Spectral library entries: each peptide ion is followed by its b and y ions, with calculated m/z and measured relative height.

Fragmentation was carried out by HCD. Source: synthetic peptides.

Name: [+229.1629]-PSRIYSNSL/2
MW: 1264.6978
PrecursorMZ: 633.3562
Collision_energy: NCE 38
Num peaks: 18
132.102 295 y1
219.134 672 y2
333.177 49 y3
342.224 164 b4^2+
414.255 131 b2
420.209 49 y4
423.755 279 b5^2+
467.271 295 b6^2+
524.293 999 b7^2+
567.809 950 b8^2+
570.356 147 b3
583.272 49 y5
683.440 65 b4
846.503 98 b5
852.457 49 y7
933.536 197 b6
939.489 147 y8
1047.578 262 b7

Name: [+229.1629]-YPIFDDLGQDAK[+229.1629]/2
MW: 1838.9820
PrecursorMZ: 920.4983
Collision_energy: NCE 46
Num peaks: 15
376.276 420 y1
393.234 999 b1
447.313 819 y2
490.286 240 b2
562.340 170 y3
603.370 110 b3
690.398 50 y4
747.420 160 y5
750.439 20 b4
860.504 90 y6
865.466 50 b5
975.531 40 y7
980.493 110 b6
1090.558 20 y8
1237.626 20 y9

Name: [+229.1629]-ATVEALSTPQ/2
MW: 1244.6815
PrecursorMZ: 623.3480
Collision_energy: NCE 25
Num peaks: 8
147.076 70 y1
244.129 999 y2
345.177 40 y3
630.366 30 b4
701.403 80 b5
814.487 140 b6
901.519 90 b7
1002.567 210 b8